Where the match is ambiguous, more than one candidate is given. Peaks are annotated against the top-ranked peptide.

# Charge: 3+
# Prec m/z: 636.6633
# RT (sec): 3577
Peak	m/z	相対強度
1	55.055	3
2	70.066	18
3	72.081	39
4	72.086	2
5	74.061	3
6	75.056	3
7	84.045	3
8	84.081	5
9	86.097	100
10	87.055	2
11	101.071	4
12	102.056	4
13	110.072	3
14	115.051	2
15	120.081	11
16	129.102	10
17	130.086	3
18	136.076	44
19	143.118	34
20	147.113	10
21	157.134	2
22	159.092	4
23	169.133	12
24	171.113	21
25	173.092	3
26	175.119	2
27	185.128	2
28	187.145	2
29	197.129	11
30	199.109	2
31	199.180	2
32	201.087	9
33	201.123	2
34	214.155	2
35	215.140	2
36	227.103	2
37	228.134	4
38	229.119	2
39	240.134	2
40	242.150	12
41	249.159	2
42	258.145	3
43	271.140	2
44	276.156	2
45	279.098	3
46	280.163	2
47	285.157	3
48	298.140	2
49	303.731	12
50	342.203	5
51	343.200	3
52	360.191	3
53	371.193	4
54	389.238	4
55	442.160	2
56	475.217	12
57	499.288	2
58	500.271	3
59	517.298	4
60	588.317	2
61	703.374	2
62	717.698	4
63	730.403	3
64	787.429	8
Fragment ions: {"imm L/I": 86.097, "imm Y": 136.076, "imm V": 72.081, "a2+": 143.118, "b2+": 171.113, "imm P": 70.066, "internal PVYD": 475.217, "b3+": 242.150, "internal PV-CO": 169.133, "internal PV": 197.129, "y1-H2O+": 129.102, "y1+": 147.113, "internal AE": 201.087, "y8+": 787.429, "imm K-NH3": 84.081, "imm Q": 101.071, "y3+": 389.238, "y4+": 517.298, "imm E": 102.056, "b4+": 371.193, "internal VQ": 228.134, "internal YD": 279.098, "y7+": 730.403, "y1++": 74.061, "imm E-H2O": 84.045, "y2-H2O+": 258.145, "a4+": 343.200, "internal PVY": 360.191, "internal AE-CO": 173.092, "y4-NH3+": 500.271, "y1-NH3+": 130.086, "internal GVQ": 285.157, "internal AEP": 298.140, "internal GGGV": 271.140, "internal IA-CO": 157.134, "internal IA": 185.128, "y4-H2O+": 499.288, "internal EP": 227.103, "y2+": 276.156, "internal YDY": 442.160, "internal GG": 115.051, "internal GG-CO": 87.055, "internal EP-CO": 199.109, "a3+": 214.155}
First choice: GIAEPVYDYLGGGVQLEK
Confidence: firm, 99%
Alternative assignments: nothing close
Modified residues: none
Theoretical neutral mass: 1906.9676 Da
Matched intensity: 86%
Measured neutral mass: 1906.968 Da

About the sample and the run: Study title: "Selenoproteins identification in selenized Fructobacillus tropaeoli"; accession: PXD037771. Organism(s): Fructobacillus tropaeoli. Recorded for this sample: strain: CRL 2034; material: cell-free extract; medium: MRSf; time: 24 h growth; extract: size-exclusion chromatography selenium peak fraction, trypsin digest. Protein cleavage by trypsin. Precursors were fragmented using HCD; instrument: Q Exactive HF.